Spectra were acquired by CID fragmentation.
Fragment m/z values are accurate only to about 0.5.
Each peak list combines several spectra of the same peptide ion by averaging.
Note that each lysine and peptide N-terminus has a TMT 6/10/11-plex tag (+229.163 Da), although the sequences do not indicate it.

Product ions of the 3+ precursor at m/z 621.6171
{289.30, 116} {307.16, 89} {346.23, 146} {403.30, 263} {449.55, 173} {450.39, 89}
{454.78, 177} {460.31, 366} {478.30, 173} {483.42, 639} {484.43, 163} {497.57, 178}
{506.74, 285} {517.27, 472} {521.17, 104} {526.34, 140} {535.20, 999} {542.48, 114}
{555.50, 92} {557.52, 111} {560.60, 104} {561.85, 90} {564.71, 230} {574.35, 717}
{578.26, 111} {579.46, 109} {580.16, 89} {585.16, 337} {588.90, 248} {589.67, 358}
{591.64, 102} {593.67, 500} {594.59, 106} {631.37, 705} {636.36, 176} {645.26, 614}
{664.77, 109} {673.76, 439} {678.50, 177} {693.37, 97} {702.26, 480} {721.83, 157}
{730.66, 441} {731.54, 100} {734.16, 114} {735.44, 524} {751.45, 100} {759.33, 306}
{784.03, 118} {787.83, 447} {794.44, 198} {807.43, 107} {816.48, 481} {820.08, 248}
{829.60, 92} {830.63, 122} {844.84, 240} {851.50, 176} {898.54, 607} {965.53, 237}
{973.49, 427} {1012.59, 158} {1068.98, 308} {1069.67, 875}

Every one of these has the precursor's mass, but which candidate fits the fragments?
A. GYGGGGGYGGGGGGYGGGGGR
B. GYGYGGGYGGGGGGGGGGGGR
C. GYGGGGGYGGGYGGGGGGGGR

Candidate C. Matched b and y ions: 17 for A, 10 for B and 20 for C.

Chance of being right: 99%
Annotation: 289.30: y3; 346.23: y4; 403.30: y5; 454.78: y12 2+; 460.31: y6; 483.42: y13 2+; 506.74: b10 2+; 517.27: y7; 526.34: b11-H2O 2+; 535.20: b11 2+; 574.35: y8; 593.67: y15 2+; 631.37: y9; 636.36: b13-H2O 2+; 645.26: b13 2+; 673.76: b14 2+; 678.50: b6; 693.37: b15-H2O 2+; 702.26: b15 2+; 735.44: b7; 759.33: b17 2+; 787.83: b18 2+; 794.44: y10; 807.43: b19-H2O 2+; 816.48: b19 2+; 851.50: y11; 898.54: b8; 965.53: y13; 1012.59: b10; 1069.67: b11